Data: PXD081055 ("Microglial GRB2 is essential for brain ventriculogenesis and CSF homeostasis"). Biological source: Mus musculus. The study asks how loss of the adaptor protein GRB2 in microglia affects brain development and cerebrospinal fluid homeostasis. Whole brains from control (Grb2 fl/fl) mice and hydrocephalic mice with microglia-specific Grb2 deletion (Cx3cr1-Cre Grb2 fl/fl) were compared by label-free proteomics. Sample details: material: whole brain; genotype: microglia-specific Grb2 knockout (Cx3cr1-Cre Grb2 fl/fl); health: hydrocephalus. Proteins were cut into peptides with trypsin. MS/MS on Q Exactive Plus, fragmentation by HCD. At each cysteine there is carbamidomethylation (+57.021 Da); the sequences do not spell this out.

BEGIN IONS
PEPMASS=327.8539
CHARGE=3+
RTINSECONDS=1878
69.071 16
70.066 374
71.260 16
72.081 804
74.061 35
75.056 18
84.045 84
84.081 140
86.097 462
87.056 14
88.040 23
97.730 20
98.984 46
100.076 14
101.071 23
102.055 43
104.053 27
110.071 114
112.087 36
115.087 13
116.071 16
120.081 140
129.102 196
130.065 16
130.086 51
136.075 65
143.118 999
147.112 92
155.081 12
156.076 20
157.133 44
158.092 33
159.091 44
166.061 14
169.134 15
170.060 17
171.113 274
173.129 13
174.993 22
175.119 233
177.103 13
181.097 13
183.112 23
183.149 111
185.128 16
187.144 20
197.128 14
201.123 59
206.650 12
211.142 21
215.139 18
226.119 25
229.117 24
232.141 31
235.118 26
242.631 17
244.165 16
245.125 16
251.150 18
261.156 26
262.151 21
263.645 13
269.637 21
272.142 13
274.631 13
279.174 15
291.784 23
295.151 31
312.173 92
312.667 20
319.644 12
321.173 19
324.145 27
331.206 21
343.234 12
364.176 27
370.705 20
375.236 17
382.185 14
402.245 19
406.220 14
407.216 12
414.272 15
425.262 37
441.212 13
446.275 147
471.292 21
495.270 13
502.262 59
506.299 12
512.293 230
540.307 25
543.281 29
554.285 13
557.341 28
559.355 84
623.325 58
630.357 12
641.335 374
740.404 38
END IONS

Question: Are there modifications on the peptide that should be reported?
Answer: None to report.

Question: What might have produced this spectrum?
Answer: AVAVESIHR (0.99)

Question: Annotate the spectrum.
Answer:
175.119 y1
312.173 y2
425.262 y3
512.293 y4
641.335 y5
321.173 y5++
740.404 y6
370.705 y6++
406.220 y7++
171.113 b2
158.092 y1-NH3
295.151 y2-NH3
495.270 y4-NH3
623.325 y5-H2O
143.118 a2
173.129 int SI-CO
183.112 int SI-H2O
201.123 int SI
229.117 int VE
251.150 int IH
72.081 imm. V
84.045 imm. E-H2O
86.097 imm. L/I
102.055 imm. E
110.071 imm. H
112.087 imm. R-NH3

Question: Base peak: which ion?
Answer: m/z 143.118 is assigned as a2, that is, the first 2 residues (AV), charge 1+, minus CO.